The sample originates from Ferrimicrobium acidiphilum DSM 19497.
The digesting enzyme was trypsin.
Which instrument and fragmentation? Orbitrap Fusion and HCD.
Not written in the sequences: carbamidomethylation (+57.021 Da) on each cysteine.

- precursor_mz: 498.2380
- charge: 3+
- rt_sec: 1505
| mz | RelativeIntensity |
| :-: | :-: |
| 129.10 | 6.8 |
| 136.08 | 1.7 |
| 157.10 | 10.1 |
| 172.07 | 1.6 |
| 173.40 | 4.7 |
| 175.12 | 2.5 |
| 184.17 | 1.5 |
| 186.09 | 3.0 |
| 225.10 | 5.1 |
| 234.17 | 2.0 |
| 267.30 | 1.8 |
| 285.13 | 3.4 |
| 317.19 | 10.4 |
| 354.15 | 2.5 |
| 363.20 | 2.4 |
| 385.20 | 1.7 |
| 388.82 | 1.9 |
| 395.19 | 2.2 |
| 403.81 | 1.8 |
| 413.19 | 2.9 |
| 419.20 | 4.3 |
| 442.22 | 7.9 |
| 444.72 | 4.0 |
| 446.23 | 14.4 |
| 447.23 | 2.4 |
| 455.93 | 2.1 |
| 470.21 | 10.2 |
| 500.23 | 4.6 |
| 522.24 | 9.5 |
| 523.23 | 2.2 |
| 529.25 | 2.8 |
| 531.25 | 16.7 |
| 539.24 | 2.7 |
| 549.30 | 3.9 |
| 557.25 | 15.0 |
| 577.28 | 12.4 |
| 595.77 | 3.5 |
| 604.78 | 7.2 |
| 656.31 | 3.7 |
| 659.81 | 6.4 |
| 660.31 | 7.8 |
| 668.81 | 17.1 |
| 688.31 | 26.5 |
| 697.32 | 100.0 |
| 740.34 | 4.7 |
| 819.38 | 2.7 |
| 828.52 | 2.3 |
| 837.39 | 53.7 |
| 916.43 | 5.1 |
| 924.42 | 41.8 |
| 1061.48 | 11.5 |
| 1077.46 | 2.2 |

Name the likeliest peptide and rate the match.
VGGAFHSPYMEAAR
Probability correct: 99%

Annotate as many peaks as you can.
a2 129.10, immonium Y 136.08, b2 157.10, y1 175.12, internal GGA 186.09, internal HS 225.10, internal FH 285.13, y3 317.19, internal GAFH 413.19, y7++ 419.20, y4 446.23, y9-H2O++ 522.24, y9++ 531.25, y5 577.28, y10-H2O++ 595.77, y10++ 604.78, y12++ 668.81, y13-H2O++ 688.31, y13++ 697.32, y6 740.34, y7-H2O 819.38, y7 837.39, b9 916.43, y8 924.42, y9 1061.48

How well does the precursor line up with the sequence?
Computed m/z 498.2382, giving -0.5 ppm error.

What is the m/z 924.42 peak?
You are looking at y8 at m/z 924.42, which corresponds to the last 8 residues (SPYMEAAR), charge 1+.